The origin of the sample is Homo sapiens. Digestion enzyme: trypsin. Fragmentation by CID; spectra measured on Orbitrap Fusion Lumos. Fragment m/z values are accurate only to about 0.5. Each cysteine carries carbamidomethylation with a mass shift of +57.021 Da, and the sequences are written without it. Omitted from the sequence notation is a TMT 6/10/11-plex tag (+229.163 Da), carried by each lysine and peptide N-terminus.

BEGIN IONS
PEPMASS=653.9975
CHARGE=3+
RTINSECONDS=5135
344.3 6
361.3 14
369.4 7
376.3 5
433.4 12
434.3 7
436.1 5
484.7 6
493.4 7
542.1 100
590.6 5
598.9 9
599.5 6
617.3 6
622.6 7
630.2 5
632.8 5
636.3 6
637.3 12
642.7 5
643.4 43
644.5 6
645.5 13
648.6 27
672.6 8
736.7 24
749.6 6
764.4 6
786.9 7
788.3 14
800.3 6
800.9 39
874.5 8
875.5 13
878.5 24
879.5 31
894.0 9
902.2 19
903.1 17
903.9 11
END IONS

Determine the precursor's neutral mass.
Neutral mass = 3 × (m/z − 1.00728) = 1958.971 Da.

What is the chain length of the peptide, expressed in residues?
13 amino acid residues.

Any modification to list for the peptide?
None to report.

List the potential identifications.
1. RPPWSNDNFQQWR (prob. 99%)

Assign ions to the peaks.
344.3 → y2-NH3
361.3 → y2
542.1 → b7++
598.9 → b8++
617.3 → y4
672.6 → b9++
736.7 → b10++
764.4 → y5
788.3 → y12++
800.3 → b11++
878.5 → y6